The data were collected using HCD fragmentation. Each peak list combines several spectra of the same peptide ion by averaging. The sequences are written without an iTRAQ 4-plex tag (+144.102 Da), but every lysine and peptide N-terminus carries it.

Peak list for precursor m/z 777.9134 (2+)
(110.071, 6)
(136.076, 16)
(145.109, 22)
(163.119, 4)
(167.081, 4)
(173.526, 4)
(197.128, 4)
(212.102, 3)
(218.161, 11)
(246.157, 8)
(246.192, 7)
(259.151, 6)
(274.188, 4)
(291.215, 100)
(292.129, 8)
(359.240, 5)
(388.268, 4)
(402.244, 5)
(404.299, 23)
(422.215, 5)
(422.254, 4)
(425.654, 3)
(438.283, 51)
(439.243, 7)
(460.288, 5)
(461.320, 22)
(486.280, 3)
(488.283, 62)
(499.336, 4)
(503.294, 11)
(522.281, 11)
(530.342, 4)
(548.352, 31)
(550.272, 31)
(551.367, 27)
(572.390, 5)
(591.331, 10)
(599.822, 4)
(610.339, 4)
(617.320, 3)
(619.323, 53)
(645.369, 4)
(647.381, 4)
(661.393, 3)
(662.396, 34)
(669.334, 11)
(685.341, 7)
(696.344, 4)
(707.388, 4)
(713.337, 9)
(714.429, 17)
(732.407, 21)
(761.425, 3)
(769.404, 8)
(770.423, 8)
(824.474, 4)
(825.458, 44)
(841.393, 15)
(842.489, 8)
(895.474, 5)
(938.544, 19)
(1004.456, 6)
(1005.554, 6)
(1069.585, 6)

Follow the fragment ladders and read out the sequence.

For precursor m/z 777.9134 and charge 2+: neutral mass 1553.812 Da.

y series, read from the C-terminus, beginning at water plus a proton (19.018):
y1 291.215: +272.197 = K(+144.10)
y2 438.283: +147.068 = F
y3 551.367: +113.084 = L/I
y4 714.429: +163.062 = Y
y5 842.489: +128.060 = Q
y6 1005.554: +163.065 = Y
From the end of the y ladder to the whole peptide (MH+): 549.27 = a gap of unknown composition

Take a proton (1.007) as the start and read the b series from the N-terminus:
b1 259.151: +258.144 = N with the terminal +144.10
b2 422.215: +163.064 = Y
b3 550.272: +128.057 = Q
b4 713.337: +163.065 = Y
b5 841.393: +128.056 = Q
b6 1004.456: +163.063 = Y
From the last b ion to the whole peptide (MH+ - H2O): 532.35 = a gap of unknown composition

The peptide that matches is NYQYQYLFK, with a calculated mass of 1553.812 Da. Note that the steps do not separate L from I.

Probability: 0.99
Peak annotations:
291.22 → y1+
438.28 → y2+
551.37 → y3+
714.43 → y4+
842.49 → y5+
1005.55 → y6+
259.15 → b1+
422.22 → b2+
550.27 → b3+
713.34 → b4+
841.39 → b5+
1004.46 → b6+
274.19 → y1-NH3+
825.46 → y5-NH3+
522.28 → a3+
685.34 → a4+
769.40 → p-NH3++
292.13 → YQ internal
136.08 → imm(Y)
145.11 → intact tag